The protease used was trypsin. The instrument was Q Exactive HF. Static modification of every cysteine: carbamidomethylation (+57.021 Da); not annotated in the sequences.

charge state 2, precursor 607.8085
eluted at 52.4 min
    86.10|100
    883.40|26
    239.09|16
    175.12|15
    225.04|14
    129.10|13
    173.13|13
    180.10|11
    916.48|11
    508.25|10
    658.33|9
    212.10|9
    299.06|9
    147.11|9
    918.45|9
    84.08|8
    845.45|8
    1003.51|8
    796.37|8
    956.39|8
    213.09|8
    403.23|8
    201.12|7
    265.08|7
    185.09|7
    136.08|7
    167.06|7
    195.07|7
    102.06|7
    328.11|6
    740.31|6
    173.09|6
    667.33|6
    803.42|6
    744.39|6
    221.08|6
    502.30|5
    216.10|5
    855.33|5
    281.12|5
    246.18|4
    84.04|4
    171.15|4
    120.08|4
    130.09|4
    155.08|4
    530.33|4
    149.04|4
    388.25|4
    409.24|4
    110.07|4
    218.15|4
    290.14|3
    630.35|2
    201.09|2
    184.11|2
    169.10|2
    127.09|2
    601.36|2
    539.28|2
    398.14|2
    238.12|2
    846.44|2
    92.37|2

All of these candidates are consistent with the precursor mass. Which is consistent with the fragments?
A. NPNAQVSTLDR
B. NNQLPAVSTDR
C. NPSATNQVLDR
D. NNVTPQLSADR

C

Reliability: 99%
Assigned peaks:
imm(Q-NH3): 84.04
imm(L/I): 86.10
y1: 175.12
a2: 184.11
b2-NH3: 195.07
b2: 212.10
b3-H2O: 281.12
y2: 290.14
y3: 403.23
y4: 502.30
y5: 630.35
y6: 744.39
y7: 845.45
y8: 916.48
y9: 1003.51